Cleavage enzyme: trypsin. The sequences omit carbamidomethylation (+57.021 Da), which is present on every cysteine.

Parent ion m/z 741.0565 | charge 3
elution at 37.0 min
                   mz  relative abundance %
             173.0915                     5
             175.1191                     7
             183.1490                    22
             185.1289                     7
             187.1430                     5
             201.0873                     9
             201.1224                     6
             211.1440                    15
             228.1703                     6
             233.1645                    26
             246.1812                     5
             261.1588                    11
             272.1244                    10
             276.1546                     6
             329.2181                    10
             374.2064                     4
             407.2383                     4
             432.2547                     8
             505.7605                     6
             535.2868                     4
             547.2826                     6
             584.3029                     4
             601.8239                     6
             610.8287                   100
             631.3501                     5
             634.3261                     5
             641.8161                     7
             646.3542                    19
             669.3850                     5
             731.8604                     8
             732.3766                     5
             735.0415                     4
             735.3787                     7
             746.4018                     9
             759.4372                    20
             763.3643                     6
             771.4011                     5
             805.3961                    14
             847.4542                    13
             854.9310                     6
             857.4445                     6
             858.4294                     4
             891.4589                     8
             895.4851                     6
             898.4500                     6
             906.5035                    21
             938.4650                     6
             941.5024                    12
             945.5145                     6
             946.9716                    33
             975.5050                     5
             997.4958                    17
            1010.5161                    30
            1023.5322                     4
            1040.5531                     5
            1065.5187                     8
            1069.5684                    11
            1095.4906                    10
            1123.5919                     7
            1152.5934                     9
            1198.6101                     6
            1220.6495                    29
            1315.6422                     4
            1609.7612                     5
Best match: KVTPSVGPEQEYFIVDREK (prob. 99%)
Calculated mass: 2220.1426 Da; Precursor error: +2.3 ppm
Interpreted peaks: 211.14 [b_2-NH3]; 228.17 [b_2]; 276.15 [y_2]; 329.22 [b_3]; 432.25 [y_3]; 535.29 [y_8++]; 547.28 [y_4]; 646.35 [y_5]; 669.39 [b_7]; 731.86 [b_13++]; 735.04 [precursor-H2O+++]; 735.38 [precursor-NH3+++]; 759.44 [y_6]; 805.40 [y_13++]; 854.93 [y_14++]; 895.49 [b_9]; 898.45 [y_15++]; 906.50 [y_7]; 938.47 [y_16-NH3++]; 946.97 [y_16++]; 997.50 [y_17++]; 1069.57 [y_8]; 1152.59 [b_11]; 1198.61 [y_9]; 1315.64 [b_12]